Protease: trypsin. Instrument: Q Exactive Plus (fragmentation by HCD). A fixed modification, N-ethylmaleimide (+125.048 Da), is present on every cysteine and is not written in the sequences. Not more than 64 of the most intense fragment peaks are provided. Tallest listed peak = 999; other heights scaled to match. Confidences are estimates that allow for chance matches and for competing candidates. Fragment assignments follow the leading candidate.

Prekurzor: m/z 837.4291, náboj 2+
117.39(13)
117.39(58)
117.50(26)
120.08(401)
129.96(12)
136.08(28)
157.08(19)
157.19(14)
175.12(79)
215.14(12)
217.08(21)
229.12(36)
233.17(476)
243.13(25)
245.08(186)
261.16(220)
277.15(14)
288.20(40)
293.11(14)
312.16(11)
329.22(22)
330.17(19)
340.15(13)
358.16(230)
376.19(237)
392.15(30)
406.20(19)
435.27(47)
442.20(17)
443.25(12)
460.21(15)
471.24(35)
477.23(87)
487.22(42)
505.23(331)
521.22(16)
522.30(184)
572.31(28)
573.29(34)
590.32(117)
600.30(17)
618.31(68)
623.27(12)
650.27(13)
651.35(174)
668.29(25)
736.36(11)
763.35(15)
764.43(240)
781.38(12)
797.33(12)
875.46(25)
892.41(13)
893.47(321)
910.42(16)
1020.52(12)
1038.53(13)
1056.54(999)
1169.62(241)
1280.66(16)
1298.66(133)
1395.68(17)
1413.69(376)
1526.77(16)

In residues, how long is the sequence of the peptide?
Its length is 13 residues.

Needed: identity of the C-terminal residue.
R, that is, arginine.

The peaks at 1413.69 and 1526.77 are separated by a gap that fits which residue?
The gap is 113.08, which matches leucine or isoleucine (L/I), residue mass 113.08.

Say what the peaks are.
120.08 -> imm(F), 136.08 -> imm(Y), 175.12 -> y1, 215.14 -> int. EI-CO, 217.08 -> int. ES, 229.12 -> int. LD, 233.17 -> a2, 243.13 -> int. EI, 245.08 -> int. DE, 261.16 -> b2, 277.15 -> int. IY, 288.20 -> y2, 293.11 -> int. YE, 312.16 -> int. LES-H2O, 330.17 -> int. LES, 340.15 -> int. LDE-H2O, 358.16 -> int. LDE, 376.19 -> b3, 406.20 -> int. EIY, 435.27 -> y3, 471.24 -> int. LDEI, 477.23 -> a4, 487.22 -> b4-H2O, 505.23 -> b4, 521.22 -> int. DEIY, 522.30 -> y4, 590.32 -> a5, 600.30 -> b5-H2O, 618.31 -> b5, 651.35 -> y5, 764.43 -> y6, 781.38 -> b6, 875.46 -> y7-H2O, 892.41 -> b7-H2O, 893.47 -> y7, 910.42 -> b7, 1038.53 -> y8-H2O, 1056.54 -> y8, 1169.62 -> y9, 1280.66 -> y10-H2O, 1298.66 -> y10, 1395.68 -> y11-H2O, 1413.69 -> y11, 1526.77 -> y12

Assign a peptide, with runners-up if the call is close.
1. FLDEIYELESFLR (confidence 99%)

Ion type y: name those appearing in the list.
y1, y2, y3, y4, y5, y6, y7, y8, y9, y10, y11 and y12.

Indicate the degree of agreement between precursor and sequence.
The theoretical value, m/z 837.4247, yields a relative error of +5.3 ppm.